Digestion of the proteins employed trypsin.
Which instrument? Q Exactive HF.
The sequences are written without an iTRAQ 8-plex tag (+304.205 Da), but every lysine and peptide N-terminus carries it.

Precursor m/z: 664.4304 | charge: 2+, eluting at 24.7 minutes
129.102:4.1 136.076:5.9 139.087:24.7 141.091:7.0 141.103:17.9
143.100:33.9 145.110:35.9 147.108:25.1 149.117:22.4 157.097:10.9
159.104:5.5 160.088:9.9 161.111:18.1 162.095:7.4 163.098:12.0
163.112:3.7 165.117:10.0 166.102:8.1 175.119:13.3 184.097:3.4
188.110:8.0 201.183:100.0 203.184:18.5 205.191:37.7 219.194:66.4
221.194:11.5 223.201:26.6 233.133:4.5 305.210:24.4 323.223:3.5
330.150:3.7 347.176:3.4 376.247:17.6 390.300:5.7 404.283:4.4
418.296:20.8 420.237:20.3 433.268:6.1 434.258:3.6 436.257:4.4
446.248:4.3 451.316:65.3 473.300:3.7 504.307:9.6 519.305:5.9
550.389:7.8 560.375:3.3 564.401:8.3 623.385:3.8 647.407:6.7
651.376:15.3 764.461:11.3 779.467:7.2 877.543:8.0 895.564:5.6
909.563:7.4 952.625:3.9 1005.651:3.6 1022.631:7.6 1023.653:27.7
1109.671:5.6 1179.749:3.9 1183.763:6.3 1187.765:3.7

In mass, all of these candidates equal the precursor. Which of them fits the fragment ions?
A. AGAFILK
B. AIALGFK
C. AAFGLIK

AGAFILK, labeled A. Series b and y, matched ions: 9 for A, 5 for B and 7 for C.

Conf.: 0.99
Ions assigned:
- 451.316: y1+
- 564.401: y2+
- 952.625: y6+
- 376.247: b1+
- 433.268: b2+
- 504.307: b3+
- 651.376: b4+
- 764.461: b5+
- 877.543: b6+
- 623.385: a4+
- 305.210: whole tag